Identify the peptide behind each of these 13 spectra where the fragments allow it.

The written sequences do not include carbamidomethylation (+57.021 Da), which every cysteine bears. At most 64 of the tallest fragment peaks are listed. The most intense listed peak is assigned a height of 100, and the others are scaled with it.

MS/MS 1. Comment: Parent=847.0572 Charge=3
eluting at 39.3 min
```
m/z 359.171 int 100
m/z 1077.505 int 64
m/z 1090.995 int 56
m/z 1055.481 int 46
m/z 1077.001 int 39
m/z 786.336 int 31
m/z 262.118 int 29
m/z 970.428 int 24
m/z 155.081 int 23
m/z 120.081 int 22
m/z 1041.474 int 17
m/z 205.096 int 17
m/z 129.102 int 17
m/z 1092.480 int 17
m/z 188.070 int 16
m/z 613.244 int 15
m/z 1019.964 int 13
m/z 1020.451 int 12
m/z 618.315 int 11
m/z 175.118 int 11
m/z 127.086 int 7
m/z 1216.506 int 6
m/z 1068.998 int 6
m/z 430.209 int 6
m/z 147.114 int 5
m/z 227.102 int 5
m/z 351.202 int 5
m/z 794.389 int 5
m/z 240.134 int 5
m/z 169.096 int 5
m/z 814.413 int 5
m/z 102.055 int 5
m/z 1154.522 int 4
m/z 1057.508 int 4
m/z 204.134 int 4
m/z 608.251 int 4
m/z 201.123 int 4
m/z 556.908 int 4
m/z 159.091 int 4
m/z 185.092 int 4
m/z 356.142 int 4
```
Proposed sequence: DRSAASPVVSSM[+15.9949]PERASESSSEEK
Probability: 0.60
What each peak is:
* 102.055 = imm. E
* 129.102 = y_1-H2O
* 147.114 = y_1
* 359.171 = b_3
* 430.209 = b_4
* 1019.964 = y_19^2+
* 1055.481 = y_20^2+
* 1057.508 = b_11
* 1090.995 = y_21^2+
* 1092.480 = y_10-NH3

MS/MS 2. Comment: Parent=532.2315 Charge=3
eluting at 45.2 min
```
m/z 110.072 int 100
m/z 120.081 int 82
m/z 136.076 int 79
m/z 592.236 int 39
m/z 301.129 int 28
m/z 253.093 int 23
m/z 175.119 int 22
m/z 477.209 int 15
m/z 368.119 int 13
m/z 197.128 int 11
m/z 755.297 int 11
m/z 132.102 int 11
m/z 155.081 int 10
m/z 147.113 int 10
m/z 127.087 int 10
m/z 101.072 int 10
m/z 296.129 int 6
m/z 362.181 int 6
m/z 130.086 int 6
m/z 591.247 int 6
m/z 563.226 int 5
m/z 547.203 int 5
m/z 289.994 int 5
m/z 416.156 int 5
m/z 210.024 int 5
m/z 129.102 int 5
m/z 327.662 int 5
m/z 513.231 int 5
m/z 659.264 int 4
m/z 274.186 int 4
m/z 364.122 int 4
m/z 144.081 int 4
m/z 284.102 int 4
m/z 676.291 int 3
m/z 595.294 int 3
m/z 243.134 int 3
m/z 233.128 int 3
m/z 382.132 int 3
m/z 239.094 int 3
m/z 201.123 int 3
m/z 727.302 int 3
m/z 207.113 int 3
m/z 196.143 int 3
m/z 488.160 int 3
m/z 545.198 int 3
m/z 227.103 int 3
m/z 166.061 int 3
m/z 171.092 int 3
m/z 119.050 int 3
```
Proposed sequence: unknown

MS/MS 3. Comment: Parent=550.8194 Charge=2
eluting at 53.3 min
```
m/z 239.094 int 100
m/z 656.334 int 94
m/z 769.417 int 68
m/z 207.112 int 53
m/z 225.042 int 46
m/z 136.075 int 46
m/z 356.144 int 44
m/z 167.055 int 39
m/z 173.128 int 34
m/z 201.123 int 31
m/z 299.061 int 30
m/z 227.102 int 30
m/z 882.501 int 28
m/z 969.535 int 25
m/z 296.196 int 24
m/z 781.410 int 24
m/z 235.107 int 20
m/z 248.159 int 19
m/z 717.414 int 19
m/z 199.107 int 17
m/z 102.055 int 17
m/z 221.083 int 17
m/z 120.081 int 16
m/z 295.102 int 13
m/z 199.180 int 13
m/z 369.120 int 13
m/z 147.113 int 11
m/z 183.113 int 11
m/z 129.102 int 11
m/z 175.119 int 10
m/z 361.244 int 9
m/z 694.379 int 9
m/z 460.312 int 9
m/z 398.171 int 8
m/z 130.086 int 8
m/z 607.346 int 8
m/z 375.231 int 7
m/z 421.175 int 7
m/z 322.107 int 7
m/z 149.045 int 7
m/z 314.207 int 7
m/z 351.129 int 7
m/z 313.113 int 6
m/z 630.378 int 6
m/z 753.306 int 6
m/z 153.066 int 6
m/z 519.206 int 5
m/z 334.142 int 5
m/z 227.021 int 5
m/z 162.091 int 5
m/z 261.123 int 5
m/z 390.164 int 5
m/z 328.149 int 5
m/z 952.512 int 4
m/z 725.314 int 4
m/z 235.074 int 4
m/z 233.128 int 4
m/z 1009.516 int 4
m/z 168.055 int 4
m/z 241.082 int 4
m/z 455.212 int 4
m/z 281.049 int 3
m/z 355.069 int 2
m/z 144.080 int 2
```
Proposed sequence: unassigned

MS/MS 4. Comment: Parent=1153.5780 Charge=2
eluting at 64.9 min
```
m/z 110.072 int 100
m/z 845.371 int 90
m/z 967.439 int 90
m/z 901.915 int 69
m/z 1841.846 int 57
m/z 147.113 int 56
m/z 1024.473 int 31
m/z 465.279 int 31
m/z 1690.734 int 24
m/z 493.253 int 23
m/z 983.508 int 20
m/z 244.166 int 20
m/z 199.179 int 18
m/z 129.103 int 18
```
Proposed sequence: no reliable match

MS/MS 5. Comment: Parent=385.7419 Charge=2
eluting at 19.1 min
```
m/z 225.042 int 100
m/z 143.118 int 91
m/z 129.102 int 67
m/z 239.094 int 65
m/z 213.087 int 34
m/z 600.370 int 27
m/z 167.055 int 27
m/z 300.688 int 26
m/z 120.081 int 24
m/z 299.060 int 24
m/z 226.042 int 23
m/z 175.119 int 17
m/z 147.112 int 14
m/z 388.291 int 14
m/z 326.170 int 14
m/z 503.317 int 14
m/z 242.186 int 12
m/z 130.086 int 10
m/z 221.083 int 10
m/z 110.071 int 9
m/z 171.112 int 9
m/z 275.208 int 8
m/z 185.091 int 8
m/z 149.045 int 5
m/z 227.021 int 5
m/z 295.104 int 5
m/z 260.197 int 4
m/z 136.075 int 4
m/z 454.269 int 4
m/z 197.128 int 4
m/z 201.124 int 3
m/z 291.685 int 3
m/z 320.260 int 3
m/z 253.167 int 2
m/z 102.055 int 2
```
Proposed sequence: GLPDLKK
Probability: 0.90
Calculated mass: 769.4698 Da | Mass error: -0.7 ppm | Protein: Acetoacetyl-CoA synthetase (AACS, Q86V21) | Residues: 229-235
What each peak is:
* 129.102 = y_1-H2O
* 130.086 = y_1-NH3
* 143.118 = a_2
* 147.112 = y_1
* 171.112 = b_2
* 275.208 = y_2
* 291.685 = y_5-H2O^2+
* 300.688 = y_5^2+
* 326.170 = int LPD
* 388.291 = y_3
* 503.317 = y_4
* 600.370 = y_5

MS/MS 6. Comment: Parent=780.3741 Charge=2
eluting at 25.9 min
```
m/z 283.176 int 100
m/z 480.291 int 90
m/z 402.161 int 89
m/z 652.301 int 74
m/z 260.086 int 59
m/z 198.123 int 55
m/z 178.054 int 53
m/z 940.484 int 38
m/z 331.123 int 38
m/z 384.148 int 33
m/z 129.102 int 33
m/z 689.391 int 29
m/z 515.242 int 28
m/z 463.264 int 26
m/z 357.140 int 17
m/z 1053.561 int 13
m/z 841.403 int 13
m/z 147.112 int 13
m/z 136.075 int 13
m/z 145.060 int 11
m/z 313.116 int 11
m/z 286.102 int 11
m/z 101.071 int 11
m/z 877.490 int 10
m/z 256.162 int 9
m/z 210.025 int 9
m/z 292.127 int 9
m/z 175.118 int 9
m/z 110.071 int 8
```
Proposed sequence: no confident match

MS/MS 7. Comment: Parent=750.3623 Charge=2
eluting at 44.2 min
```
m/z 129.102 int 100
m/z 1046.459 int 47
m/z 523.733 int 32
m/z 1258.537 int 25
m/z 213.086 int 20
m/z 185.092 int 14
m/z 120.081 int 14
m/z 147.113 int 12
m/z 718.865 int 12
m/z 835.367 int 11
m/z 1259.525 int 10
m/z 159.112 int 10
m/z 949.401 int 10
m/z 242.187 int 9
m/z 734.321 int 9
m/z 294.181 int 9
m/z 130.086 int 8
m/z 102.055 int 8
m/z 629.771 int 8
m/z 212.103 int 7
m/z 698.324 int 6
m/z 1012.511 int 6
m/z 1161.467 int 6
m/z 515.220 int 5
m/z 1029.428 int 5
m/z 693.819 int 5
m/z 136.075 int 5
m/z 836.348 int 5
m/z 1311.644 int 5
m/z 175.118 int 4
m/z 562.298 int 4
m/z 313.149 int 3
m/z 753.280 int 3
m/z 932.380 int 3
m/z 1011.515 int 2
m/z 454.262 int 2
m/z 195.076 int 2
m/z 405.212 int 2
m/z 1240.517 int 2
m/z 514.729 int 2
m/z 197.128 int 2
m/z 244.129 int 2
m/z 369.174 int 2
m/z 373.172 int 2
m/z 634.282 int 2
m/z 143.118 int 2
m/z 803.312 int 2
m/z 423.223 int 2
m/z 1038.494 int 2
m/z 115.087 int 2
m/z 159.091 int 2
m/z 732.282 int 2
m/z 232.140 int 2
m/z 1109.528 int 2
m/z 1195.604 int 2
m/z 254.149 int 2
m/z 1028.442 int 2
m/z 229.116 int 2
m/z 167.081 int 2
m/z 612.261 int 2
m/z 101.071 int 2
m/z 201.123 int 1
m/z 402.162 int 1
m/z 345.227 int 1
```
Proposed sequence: unknown

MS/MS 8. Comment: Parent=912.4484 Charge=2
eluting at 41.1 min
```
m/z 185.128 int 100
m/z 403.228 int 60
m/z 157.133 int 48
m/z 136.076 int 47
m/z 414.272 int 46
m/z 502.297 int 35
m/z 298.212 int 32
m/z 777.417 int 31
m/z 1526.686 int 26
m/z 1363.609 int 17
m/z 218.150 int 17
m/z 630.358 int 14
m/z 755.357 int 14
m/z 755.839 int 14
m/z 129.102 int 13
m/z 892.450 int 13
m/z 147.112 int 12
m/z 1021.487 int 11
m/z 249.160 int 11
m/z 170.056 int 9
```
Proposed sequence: unknown

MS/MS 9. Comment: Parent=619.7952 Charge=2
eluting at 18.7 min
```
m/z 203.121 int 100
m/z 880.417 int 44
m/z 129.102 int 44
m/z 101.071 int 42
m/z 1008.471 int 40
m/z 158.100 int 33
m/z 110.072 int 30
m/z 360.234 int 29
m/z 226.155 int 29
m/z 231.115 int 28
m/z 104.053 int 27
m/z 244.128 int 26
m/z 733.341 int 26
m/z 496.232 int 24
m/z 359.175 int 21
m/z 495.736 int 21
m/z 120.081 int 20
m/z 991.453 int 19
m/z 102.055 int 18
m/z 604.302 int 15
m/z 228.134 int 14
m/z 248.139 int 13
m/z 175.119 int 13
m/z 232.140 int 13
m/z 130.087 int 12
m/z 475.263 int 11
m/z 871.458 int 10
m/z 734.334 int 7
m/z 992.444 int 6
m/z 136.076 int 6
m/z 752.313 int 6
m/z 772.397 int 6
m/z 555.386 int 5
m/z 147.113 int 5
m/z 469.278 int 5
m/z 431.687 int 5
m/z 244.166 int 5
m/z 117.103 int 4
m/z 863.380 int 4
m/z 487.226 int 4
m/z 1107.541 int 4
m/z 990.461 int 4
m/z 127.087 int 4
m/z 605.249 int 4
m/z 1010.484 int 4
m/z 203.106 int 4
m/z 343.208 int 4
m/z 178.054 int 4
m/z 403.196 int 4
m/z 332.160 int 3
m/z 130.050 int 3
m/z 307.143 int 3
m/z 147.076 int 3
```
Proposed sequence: MVGTKSEAQCK
Probability: 0.70
What each peak is:
* 101.071 = imm. Q
* 102.055 = imm. E
* 104.053 = imm. M
* 129.102 = y_1-H2O
* 130.087 = y_1-NH3
* 147.113 = y_1
* 203.121 = a_2
* 231.115 = b_2
* 307.143 = y_2
* 495.736 = y_9-H2O^2+
* 496.232 = y_9-NH3^2+
* 604.302 = b_6
* 733.341 = b_7
* 990.461 = y_9-H2O
* 991.453 = y_9-NH3
* 1008.471 = y_9
* 1107.541 = y_10

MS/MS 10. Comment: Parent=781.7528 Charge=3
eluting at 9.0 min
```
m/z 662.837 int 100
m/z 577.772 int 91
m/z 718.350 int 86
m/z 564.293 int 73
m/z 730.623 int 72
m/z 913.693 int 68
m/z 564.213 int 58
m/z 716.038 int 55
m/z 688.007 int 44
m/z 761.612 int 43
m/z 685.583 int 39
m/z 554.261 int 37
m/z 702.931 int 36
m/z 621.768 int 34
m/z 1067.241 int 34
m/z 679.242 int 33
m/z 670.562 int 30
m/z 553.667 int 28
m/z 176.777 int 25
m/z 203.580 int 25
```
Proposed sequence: unknown

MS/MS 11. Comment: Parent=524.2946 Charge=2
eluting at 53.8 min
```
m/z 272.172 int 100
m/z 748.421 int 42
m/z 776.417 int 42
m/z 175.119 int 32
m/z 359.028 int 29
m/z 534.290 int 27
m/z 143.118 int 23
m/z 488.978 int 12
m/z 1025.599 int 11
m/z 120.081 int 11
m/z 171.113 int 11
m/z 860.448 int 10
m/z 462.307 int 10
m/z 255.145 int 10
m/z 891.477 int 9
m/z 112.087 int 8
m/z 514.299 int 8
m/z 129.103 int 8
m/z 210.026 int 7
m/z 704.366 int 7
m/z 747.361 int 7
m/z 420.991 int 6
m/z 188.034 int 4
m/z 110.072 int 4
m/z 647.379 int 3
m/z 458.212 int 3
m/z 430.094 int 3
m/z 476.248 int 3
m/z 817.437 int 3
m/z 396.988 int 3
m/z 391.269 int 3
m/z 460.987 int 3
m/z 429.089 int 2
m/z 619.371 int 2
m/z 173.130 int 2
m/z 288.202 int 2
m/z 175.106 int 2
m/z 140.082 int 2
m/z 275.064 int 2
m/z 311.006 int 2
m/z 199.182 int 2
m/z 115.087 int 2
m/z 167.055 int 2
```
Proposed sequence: no confident match

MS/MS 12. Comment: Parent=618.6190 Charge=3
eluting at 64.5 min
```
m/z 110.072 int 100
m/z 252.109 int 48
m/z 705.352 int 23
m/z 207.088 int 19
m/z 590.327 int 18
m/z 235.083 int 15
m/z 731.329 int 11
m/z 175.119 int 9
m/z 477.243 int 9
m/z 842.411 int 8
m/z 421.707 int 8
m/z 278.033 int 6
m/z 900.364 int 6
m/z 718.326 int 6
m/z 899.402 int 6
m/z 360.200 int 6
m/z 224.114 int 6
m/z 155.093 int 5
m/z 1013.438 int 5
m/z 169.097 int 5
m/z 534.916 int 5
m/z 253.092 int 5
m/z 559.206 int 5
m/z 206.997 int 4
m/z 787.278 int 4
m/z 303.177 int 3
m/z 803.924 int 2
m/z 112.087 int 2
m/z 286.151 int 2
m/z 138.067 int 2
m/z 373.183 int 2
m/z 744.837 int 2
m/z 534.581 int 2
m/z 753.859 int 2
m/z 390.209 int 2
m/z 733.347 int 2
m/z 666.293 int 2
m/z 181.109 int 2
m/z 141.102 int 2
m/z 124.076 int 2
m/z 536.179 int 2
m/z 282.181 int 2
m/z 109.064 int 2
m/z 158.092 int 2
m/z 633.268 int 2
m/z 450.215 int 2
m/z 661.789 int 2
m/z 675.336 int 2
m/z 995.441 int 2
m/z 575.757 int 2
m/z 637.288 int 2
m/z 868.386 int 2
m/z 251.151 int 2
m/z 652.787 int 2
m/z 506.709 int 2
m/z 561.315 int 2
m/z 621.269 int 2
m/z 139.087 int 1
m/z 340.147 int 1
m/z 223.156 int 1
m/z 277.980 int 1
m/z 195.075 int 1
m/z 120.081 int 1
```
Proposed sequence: unassigned

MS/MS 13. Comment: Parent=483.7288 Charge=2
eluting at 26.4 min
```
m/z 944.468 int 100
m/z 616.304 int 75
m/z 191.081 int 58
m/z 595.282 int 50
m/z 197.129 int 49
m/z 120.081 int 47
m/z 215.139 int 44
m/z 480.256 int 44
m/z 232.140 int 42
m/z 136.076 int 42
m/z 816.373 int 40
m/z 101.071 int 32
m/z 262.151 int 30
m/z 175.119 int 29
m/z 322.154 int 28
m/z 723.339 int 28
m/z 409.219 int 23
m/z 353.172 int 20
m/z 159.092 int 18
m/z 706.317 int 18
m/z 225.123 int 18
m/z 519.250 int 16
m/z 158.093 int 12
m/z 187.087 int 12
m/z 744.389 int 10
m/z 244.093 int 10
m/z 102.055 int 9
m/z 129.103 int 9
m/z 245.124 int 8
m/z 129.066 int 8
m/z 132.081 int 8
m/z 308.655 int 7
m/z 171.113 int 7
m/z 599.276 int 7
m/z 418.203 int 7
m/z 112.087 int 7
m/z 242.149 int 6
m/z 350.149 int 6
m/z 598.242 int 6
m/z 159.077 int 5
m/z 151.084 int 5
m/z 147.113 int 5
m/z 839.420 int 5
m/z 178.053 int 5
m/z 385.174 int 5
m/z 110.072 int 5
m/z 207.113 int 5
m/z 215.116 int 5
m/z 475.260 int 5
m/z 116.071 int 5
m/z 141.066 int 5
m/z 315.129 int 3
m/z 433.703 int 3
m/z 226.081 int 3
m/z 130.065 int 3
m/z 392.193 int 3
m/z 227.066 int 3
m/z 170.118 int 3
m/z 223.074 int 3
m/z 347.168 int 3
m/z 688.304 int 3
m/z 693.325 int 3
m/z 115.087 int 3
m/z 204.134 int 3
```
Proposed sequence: no peptide assigned

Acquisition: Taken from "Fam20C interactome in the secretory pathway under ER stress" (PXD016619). The sample under study is from Homo sapiens. Conditions of this sample: strain: HepG2; material: cells; genotype: FLAG-tagged Fam20C overexpression; extract: anti-FLAG immunoprecipitation, in-gel digest. Cleaved with trypsin. Instrument: Q Exactive (fragmentation by HCD).